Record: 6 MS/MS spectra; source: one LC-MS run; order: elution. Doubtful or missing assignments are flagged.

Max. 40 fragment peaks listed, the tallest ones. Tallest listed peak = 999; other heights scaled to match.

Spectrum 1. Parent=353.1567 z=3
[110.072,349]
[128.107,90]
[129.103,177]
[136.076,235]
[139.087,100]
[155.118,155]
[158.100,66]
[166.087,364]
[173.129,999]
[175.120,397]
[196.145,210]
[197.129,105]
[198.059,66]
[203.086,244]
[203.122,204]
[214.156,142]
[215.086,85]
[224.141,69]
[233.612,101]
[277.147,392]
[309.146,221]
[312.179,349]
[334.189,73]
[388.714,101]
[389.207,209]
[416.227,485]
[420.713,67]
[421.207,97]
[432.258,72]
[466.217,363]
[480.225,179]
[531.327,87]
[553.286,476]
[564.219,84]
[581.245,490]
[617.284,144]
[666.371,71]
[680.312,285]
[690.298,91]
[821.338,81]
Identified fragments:
- immonium H, 110.072
- y1, 175.120
- a2, 203.122
- y4-H2O++, 233.612
- y2, 312.179
- y4-H2O, 466.217
- y5-NH3, 564.219
- y5, 581.245
- y6, 680.312
ID: VMM[+15.9949]VN[-17.0265]GDHR
Probability correct: 0.40
Lower-ranked matches: VM[+15.9949]MVN[-17.0265]GDHR - 0.10; another sequence or form - 0.50
Measured neutral mass: 1056.448 Da

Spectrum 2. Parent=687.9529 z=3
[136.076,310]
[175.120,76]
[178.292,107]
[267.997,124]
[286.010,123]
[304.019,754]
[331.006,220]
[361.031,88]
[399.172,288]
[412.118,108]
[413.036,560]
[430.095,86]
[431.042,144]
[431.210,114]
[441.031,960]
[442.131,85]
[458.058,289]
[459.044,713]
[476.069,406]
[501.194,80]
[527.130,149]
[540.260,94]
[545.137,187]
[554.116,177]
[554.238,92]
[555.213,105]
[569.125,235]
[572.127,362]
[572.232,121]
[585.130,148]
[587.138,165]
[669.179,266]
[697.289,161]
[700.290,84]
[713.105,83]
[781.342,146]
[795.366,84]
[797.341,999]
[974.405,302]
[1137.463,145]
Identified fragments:
- immonium Y, 136.076
- y1, 175.120
- y6++, 399.172
- y4, 540.260
- b7, 697.289
- y5, 700.290
- y6, 797.341
- b9, 974.405
- b10, 1137.463
ID: DGSSNHVYNYQPC[+57.0215]DH[+15.9949]PR
Probability correct: 0.25
Lower-ranked matches: DGSSNHVYNYQPC[+57.0215]DHP[+15.9949]R - 0.10; another sequence or form - 0.65
Measured neutral mass: 2060.837 Da

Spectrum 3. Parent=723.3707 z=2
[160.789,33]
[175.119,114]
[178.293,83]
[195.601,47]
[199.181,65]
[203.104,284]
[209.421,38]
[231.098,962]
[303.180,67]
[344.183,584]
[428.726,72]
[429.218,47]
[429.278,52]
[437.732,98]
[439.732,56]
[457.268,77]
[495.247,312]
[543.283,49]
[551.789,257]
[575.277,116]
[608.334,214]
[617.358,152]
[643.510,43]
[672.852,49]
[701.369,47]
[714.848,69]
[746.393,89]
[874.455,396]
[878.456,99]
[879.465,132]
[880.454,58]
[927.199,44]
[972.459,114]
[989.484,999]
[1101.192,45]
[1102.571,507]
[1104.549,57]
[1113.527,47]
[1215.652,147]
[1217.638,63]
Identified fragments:
- y1, 175.119
- a2, 203.104
- b2, 231.098
- y2, 303.180
- b3, 344.183
- y6-H2O++, 428.726
- y6-NH3++, 429.218
- y6++, 437.732
- b4, 457.268
- y7++, 495.247
- y8++, 551.789
- y9++, 608.334
- y4, 617.358
- y10++, 672.852
- y5, 746.393
- y6, 874.455
- y7-NH3, 972.459
- y7, 989.484
- y8, 1102.571
- y9, 1215.652
ID: TEILN[+0.9840]QEWKQR
Probability correct: 0.99
Matched intensity: 82%; Measured neutral mass: 1444.727 Da

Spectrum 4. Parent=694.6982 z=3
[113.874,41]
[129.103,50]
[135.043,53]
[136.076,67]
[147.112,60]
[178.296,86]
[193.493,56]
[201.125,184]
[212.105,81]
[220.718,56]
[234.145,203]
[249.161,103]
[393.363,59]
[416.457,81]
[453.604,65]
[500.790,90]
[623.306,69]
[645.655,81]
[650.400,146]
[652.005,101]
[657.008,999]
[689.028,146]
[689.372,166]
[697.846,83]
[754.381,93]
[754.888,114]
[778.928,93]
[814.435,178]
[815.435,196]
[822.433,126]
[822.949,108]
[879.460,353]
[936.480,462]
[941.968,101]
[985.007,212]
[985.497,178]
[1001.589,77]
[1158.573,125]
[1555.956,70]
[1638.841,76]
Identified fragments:
- y1-H2O, 129.103
- y1, 147.112
- y2, 234.145
- y9++, 500.790
- y18+++, 657.008
- precursor-NH3+++, 689.028
- b14++, 754.381
- b14++ M+1, 754.888
- y14++, 778.928
- y15++, 822.433
- y16++, 879.460
- y17++, 936.480
- y18++, 985.007
ID: LPNNSS[+27.9949]RPSTPTINVLESK
Probability correct: 0.30
Lower-ranked matches: LPNNSSRPS[+27.9949]TPTINVLESK - 0.30; LPNNSSRPST[+27.9949]PTINVLESK - 0.15; LPNNS[+27.9949]SRPSTPTINVLESK - 0.10; another sequence or form - 0.15
Measured neutral mass: 2081.073 Da

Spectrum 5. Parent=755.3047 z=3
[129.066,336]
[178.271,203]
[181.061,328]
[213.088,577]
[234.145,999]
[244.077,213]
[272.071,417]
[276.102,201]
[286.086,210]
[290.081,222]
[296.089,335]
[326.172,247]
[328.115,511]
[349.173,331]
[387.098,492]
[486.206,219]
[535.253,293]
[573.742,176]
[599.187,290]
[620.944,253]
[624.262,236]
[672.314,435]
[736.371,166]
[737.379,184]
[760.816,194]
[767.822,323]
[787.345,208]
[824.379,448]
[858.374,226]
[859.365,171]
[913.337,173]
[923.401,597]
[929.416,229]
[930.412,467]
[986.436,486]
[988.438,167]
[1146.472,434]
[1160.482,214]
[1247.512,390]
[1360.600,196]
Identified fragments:
- int(GA), 129.066
- int(DP), 213.088
- y2, 234.145
- b2-H2O, 272.071
- b2, 290.081
- int(PDL), 326.172
- int(DPD), 328.115
- y3, 349.173
- b3-H2O, 387.098
- y4, 535.253
- y10++, 573.742
- b5-H2O, 599.187
- y11++, 624.262
- y5, 672.314
- y13++, 767.822
- y6, 787.345
- y14++, 824.379
- y7, 858.374
- y8, 929.416
- y16++, 930.412
- y9, 986.436
- y10, 1146.472
- y11, 1247.512
- y12, 1360.600
ID: EC[+57.0215]DPDLC[+71.0371]LTC[+57.0215]GAADHWDSK
Probability correct: 0.90
Matched intensity: 70%; Measured neutral mass: 2262.892 Da

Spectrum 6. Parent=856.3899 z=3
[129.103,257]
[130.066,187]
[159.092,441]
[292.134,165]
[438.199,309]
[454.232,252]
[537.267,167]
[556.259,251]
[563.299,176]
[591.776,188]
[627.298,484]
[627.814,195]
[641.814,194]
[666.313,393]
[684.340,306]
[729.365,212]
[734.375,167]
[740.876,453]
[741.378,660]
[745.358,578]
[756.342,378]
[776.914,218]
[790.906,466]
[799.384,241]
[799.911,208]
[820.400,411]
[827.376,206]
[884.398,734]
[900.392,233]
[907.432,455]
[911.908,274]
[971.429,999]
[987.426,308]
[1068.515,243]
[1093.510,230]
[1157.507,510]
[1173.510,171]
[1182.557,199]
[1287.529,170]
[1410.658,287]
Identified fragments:
- immonium W, 159.092
- b2, 292.134
- int(PPEN), 438.199
- int(PNIE), 454.232
- int(PPENV), 537.267
- y4, 556.259
- y5-CH4SO, 563.299
- b10++, 591.776
- y5, 627.298
- int(PPENVE), 666.313
- b6, 745.358
- y6, 756.342
- y8-CH4SO, 820.400
- y7, 827.376
- y8, 884.398
- y9-CH4SO, 907.432
- y16++, 911.908
- y9, 971.429
- b9, 1068.515
- y10-CH4SO, 1093.510
- y10, 1157.507
- b10, 1182.557
- b12, 1410.658
ID: M[+31.9898]KPNIEPPENVEWSGAEASM[+15.9949]FR
Probability correct: 0.90
Matched intensity: 64%; Measured neutral mass: 2566.148 Da

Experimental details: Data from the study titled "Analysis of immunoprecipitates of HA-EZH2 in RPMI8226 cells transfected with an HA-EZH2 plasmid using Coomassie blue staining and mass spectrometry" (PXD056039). Sampled organism(s): Homo sapiens. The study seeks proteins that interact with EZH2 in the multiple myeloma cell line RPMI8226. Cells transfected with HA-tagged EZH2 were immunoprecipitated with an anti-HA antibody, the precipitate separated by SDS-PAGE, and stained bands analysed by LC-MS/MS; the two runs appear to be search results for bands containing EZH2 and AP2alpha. Sample details: strain: RPMI8226; material: myeloma cell line immunoprecipitate; genotype: transfected with HA-EZH2 plasmid; treatment: anti-HA immunoprecipitation (bait HA-EZH2); extract: anti-HA immunoprecipitate, SDS-PAGE gel band, trypsin digest. The peptides result from digestion with trypsin. The instrument was LTQ Orbitrap, and the fragmentation method was HCD.